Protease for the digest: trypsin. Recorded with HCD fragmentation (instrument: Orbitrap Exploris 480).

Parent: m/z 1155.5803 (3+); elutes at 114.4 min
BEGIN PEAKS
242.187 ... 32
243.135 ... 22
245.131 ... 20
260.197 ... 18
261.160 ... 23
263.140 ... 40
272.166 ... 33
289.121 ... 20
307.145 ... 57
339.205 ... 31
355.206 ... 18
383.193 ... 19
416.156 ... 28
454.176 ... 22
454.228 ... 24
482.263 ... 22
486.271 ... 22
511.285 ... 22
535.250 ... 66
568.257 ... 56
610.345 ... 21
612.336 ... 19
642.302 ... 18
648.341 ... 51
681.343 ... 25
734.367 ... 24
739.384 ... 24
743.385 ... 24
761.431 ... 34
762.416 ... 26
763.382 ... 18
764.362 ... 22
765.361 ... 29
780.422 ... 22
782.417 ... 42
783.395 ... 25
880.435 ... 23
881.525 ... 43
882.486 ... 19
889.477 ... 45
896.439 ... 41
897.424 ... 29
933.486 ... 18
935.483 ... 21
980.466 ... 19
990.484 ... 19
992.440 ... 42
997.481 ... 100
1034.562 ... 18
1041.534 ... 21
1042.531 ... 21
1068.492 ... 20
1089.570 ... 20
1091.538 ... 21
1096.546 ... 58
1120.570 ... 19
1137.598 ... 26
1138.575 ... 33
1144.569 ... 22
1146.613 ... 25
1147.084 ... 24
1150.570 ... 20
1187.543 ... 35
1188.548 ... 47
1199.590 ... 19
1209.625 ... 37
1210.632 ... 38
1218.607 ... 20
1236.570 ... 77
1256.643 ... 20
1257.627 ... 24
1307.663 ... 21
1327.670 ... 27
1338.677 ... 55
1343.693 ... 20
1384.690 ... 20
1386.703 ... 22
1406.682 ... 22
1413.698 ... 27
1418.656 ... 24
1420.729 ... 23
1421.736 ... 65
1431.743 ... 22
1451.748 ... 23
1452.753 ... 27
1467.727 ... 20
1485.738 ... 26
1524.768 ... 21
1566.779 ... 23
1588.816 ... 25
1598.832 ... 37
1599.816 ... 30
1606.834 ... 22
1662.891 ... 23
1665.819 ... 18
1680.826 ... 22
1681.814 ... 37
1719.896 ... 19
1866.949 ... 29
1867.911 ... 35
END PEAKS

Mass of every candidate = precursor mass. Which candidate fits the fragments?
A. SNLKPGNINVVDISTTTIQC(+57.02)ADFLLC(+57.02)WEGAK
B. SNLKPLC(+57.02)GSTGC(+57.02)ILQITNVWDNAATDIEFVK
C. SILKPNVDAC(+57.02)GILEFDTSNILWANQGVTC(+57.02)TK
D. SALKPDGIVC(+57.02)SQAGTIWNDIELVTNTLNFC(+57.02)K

SALKPDGIVC(+57.02)SQAGTIWNDIELVTNTLNFC(+57.02)K, labeled D.

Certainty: 0.99
Assigned peaks:
272.17 b3
307.15 y2
383.19 internal PDGI
416.16 internal WND
482.26 internal PDGIV
568.26 y4
612.34 b6
681.34 y5
734.37 b15-H2O++
743.39 b15++
764.36 y6-H2O
765.36 y6-NH3
881.53 b9
896.44 y7
980.47 y8-NH3
990.48 y16++
997.48 y8
1041.53 b10
1042.53 b10 13C
1096.55 y9
1209.63 y10
1210.63 y10 13C
1256.64 b12
1327.67 b13
1338.68 y11
1384.69 b14
1451.75 y12
1452.75 y12 13C
1467.73 b15-H2O
1485.74 b15
1566.78 y13
1598.83 b16
1680.83 y14